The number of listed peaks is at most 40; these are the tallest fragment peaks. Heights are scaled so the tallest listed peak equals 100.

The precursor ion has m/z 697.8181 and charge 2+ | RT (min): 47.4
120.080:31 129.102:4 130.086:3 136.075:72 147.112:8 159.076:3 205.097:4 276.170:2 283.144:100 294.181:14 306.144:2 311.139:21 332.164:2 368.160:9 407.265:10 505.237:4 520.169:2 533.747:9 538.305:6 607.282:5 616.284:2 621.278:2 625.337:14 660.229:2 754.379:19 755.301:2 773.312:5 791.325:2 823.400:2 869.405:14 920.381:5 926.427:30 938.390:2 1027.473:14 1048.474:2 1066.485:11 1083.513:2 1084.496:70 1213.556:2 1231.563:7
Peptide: YFGTGN(deam)ESMLFK, 99%
Chemical formula: C64H91N13O20S | Theoretical neutral mass: 1393.6224 Da | Error: -0.5 ppm | Matched intensity: 95% | Bonds covered: 11 of 11 | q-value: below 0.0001
Explained peaks: [(283.144, "a2"), (136.075, "immonium Y"), (1084.496, "y10"), (120.080, "immonium F"), (926.427, "y8"), (311.139, "b2"), (754.379, "y6"), (869.405, "y7"), (625.337, "y5"), (1027.473, "y9"), (294.181, "y2"), (1066.485, "y10-H2O"), (407.265, "y3"), (533.747, "y10-H2O^2"), (368.160, "b3"), (147.112, "y1"), (1231.563, "y11"), (538.305, "y4"), (607.282, "y11-H2O^2"), (129.102, "y1-H2O"), (505.237, "y9-H2O^2"), (205.097, "internal FG"), (159.076, "internal GT"), (130.086, "y1-NH3"), (332.164, "internal SML"), (276.170, "y2-H2O"), (1213.556, "y11-H2O"), (616.284, "y11^2"), (306.144, "internal FGT")]

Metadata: Source species: Prevotella intermedia ATCC 25611 = DSM 20706. Conditions of this sample: strain: ATCC 25611. Proteolysis: trypsin. Note that the instrument was Orbitrap Fusion Lumos.